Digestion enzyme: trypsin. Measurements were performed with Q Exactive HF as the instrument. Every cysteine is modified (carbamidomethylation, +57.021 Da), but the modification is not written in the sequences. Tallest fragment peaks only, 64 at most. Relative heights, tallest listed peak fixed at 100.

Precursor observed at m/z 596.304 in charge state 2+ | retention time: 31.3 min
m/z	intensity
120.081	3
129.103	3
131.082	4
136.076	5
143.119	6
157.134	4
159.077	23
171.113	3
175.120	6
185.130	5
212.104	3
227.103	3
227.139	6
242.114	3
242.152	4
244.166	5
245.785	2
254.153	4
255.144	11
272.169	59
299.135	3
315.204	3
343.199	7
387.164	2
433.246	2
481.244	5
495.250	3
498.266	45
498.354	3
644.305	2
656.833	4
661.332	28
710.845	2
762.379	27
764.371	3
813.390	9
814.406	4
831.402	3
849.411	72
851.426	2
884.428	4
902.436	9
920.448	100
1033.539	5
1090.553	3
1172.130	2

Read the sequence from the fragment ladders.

For the precursor at m/z 596.304 in charge state 2+, the neutral mass is 1190.593 Da.

y ladder as read from the C-terminus, with water plus a proton (19.018) as the base:
y1 175.120: +156.102 = R
y2 272.169: +97.049 = P
y4 498.266: +226.097 = perhaps E + P (order unknown)
y5 661.332: +163.066 = Y
y6 762.379: +101.047 = T
y7 849.411: +87.032 = S
y9 1033.539: +184.128 = perhaps A + L/I (order unknown)
y10 1090.553: +57.014 = G
Delta mass, final y ion to intact peptide (MH+): 101.05 = T

b-ion ladder, read starting at the N-terminus, from a single proton (1.007):
b2 159.077: +158.070 = perhaps A + S, or G + T (order unknown)
b4 343.199: +184.122 = perhaps A + L/I (order unknown)
b? 920.448: +577.249 = residues not identified by this step
Difference between MH+ less water and the last b ion: 253.14 = perhaps P + R (order unknown)

Reading, N- to C-terminus: TG[184.122]STY[226.097]PR (unresolved stretches are given as masses).

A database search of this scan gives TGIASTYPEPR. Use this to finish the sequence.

184.122 Da is IA, whose residues add up to 184.121.
226.097 Da is PE, whose residues add up to 226.095.
Calculated mass 1190.593 Da; observed 1190.593 Da.

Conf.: 99%
Interpreted peaks: y1 at 175.12 | y2 at 272.17 | y4 at 498.27 | y5 at 661.33 | y6 at 762.38 | y7 at 849.41 | y9 at 1033.54 | y10 at 1090.55 | b2 at 159.08 | b4 at 343.20 | b9 at 920.45 | y2-NH3 at 255.14 | y4-NH3 at 481.24 | y5-NH3 at 644.31 | y7-H2O at 831.40 | b3-H2O at 254.15 | b9-H2O at 902.44 | a2 at 131.08 | a3 at 244.17 | a4 at 315.20 | GI-CO internal at 143.12 | IA-CO internal at 157.13 | GI internal at 171.11 | IA internal at 185.13 | PE internal at 227.10 | GIA internal at 242.15 | Y immonium at 136.08